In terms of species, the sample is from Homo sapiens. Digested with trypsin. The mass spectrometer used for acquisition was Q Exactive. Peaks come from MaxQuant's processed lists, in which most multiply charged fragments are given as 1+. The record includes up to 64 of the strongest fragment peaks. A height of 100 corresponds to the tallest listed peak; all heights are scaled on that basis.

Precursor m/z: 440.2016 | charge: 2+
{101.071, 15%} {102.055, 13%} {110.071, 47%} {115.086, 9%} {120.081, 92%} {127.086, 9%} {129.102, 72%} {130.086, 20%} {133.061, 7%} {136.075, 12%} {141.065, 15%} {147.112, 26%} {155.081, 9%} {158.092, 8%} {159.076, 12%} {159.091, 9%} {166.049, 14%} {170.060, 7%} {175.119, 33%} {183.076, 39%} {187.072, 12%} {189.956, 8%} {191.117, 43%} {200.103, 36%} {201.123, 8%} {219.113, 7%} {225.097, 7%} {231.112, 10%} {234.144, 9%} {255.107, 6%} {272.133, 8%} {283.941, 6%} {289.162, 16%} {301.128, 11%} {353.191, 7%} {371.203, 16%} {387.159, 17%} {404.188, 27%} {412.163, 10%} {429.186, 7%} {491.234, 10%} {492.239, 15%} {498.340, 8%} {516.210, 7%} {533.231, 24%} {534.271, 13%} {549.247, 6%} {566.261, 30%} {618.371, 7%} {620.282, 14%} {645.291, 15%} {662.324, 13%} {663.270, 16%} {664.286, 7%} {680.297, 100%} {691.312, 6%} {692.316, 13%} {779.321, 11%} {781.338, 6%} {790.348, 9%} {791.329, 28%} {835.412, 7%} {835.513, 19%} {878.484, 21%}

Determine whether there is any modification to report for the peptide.
No modification to report.

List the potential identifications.
- AQFEDRN, probability 99%

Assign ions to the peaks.
133.061 → y1
289.162 → y2
404.188 → y3
533.231 → y4
680.297 → y5
200.103 → b2
272.133 → y2-NH3
387.159 → y3-NH3
663.270 → y5-NH3
790.348 → y6-H2O
791.329 → y6-NH3
183.076 → b2-NH3
101.071 → Q immonium
102.055 → E immonium
120.081 → F immonium

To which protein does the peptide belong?
Protein dpy-30 homolog (DPY30, Q9C005), residues 93 to 99.